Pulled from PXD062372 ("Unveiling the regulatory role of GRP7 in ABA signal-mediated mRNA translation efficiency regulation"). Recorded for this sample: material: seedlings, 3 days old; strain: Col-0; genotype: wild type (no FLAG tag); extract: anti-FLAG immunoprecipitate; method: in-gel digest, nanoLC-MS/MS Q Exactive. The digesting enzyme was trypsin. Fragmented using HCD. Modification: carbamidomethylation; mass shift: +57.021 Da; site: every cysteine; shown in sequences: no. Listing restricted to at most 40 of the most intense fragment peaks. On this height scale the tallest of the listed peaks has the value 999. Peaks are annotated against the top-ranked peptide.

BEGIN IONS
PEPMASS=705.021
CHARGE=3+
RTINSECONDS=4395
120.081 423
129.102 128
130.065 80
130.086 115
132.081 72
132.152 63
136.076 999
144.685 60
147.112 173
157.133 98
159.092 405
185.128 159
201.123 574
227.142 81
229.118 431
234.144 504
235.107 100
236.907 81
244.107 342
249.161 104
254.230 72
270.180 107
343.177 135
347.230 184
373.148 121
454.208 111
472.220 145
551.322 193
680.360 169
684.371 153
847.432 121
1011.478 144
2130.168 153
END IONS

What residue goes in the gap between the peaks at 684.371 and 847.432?
Observed difference: 163.061. Matching residue: tyrosine (Y). Residue mass: 163.063.

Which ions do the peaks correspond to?
ion	m/z
y1 +K	147.112
y2 +S	234.144
y3 +L	347.230
y5 +GF	551.322
y6 +E	680.360
b2 +VE	229.118
b4 +WG	472.220
b6 +VL	684.371
b7 +Y	847.432
y1-H2O	129.102
y1-NH3	130.086
b4-H2O	454.208
a2	201.123
internal AL-CO	157.133
internal AL	185.128
internal YA	235.107
internal WG	244.107
internal GVL	270.180
internal WGV	343.177
internal EWG	373.148
Imm-F	120.081
Imm-Y	136.076
Imm-W	159.092

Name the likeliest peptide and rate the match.
VEWGVLYALASDEEGFLSK (prob. 0.99)

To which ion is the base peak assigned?
m/z 136.076 = Imm-Y; the immonium ion of tyrosine.

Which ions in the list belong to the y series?
y1, y2, y3, y5 and y6.

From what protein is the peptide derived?
Peroxygenase 2 (PXG2, Q9FLN9), residues 196 to 214 (not unique: other genes encoding it, 2).